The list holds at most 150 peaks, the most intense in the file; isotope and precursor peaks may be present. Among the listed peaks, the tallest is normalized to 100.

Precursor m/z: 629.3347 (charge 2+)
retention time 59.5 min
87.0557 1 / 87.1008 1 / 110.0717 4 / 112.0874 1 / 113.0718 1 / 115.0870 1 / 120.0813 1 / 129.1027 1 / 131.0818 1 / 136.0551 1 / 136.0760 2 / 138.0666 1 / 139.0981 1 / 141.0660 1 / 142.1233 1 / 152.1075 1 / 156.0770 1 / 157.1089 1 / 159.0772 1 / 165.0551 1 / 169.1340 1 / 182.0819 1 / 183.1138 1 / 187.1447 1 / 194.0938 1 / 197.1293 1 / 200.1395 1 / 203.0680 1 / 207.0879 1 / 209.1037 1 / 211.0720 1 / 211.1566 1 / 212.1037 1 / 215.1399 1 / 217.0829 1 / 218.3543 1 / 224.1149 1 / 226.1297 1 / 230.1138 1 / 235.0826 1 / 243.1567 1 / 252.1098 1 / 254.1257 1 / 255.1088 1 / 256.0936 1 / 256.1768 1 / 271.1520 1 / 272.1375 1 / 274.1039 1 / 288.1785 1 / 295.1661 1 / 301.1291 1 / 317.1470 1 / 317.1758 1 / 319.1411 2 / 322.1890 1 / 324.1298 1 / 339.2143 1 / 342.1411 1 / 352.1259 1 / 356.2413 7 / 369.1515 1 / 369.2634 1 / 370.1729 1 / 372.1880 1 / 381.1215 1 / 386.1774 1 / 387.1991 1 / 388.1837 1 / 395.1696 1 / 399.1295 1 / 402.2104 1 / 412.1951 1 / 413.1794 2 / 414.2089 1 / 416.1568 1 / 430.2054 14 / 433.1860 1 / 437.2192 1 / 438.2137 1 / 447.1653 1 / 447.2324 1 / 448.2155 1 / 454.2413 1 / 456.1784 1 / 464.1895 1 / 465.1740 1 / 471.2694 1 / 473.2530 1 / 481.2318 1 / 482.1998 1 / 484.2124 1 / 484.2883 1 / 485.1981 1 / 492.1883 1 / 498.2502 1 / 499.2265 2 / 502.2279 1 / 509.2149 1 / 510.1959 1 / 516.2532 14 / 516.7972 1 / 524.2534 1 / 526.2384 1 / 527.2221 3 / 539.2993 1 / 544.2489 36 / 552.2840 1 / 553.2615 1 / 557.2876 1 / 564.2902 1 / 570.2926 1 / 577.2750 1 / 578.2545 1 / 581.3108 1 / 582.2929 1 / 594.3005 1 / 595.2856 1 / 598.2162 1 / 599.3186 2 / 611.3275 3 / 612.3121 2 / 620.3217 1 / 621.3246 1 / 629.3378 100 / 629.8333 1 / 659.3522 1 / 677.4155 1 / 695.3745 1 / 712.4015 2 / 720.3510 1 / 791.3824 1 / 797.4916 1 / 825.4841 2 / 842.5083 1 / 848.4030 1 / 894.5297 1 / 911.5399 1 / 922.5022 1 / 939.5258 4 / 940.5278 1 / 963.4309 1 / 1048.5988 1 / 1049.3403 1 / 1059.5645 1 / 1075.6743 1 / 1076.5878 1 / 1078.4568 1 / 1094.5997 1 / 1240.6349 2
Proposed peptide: RVVEDLINHY
ID confidence: 99%
Modified residues: none; Formula: C56H88N16O17; Precursor error: +2.8 ppm; Matched intensity: 50%; Backbone bonds with an ion: 7 of 9; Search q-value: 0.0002; Protein: Arf-GAP with Rho-GAP domain, ANK repeat and PH domain-containing protein 1 (ARAP1, Q96P48); Observed mass: 1256.655 Da
Ions assigned: 182.0819 -> y1; 319.1411 -> y2; 433.1860 -> y3; 659.3522 -> y5; 256.1768 -> b2; 484.2883 -> b4; 599.3186 -> b5; 712.4015 -> b6; 825.4841 -> b7; 939.5258 -> b8; 1076.5878 -> b9; 301.1291 -> y2-H2O; 416.1568 -> y3-NH3; 581.3108 -> b5-H2O; 582.2929 -> b5-NH3; 695.3745 -> b6-NH3; 922.5022 -> b8-NH3; 1059.5645 -> b9-NH3; 797.4916 -> a7; 911.5399 -> a8; 1048.5988 -> a9; 629.3378 -> precursor++; 87.0557 -> immonium N; 110.0717 -> immonium H; 112.0874 -> immonium R-NH3; 136.0760 -> immonium Y; 940.5278 -> b8 13C
Probable co-eluting peptide: RVWDYAGDNY [z=2] - 557.2876 -> b4; 720.3510 -> b5; 791.3824 -> b6; 848.4030 -> b7; 963.4309 -> b8

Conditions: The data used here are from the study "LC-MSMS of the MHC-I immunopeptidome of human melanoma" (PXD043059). The sample was sourced from Homo sapiens. Sample conditions: extract: MHC class I immunoprecipitated peptides. These are peptides measured without any protease digest. Measurements were performed with orbitrap as the instrument.